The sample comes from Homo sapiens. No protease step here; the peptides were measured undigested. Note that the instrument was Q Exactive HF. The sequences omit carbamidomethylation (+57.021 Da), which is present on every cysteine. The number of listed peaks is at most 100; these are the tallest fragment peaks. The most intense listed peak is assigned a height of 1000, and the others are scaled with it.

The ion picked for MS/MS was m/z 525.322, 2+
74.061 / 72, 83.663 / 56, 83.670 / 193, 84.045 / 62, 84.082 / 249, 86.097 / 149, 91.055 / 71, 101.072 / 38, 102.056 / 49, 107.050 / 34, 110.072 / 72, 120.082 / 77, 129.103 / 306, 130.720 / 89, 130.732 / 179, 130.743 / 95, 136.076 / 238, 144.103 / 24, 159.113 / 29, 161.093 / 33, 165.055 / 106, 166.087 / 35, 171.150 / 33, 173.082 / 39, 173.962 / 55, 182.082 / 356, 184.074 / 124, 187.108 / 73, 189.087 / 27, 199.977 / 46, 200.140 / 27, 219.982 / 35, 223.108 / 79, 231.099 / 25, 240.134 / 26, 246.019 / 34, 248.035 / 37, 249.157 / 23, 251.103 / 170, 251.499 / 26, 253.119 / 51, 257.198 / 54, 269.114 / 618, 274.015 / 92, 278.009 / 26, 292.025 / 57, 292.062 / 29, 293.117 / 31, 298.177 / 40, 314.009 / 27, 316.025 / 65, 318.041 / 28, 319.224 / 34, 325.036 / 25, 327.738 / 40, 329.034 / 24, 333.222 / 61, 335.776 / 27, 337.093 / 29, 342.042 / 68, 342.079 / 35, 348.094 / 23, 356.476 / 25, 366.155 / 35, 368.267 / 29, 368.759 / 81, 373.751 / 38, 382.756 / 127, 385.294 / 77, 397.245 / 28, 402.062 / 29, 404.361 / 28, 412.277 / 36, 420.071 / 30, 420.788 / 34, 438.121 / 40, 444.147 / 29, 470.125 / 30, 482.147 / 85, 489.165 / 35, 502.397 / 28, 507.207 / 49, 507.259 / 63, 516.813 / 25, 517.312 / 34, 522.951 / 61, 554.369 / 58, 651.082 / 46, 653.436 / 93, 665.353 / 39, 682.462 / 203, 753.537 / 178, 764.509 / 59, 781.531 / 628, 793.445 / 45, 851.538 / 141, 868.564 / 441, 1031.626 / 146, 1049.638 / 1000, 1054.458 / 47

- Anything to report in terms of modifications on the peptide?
  Nope.

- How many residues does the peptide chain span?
  9 amino acid residues.

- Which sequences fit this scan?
  #1 KKKPTVVSY: 99%

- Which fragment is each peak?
  182.08 → y1 +Y
269.11 → y2 +S
665.35 → y6
793.45 → y7 +K
257.20 → b2 +KK
385.29 → b3 +K
682.46 → b6 +PTV
781.53 → b7 +V
868.56 → b8 +S
251.10 → y2-H2O
368.27 → b3-NH3
333.22 → b6-NH3++
764.51 → b7-NH3
382.76 → b7-NH3++
851.54 → b8-NH3
753.54 → a7
516.81 → precursor-NH3++
1049.64 → precursor
298.18 → int(PTV)
397.25 → int(PTVV)
74.06 → Imm-T
84.08 → Imm-K-NH3
136.08 → Imm-Y

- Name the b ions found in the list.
  b2, b3, b6, b7 and b8.

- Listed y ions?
  y1, y2, y6 and y7.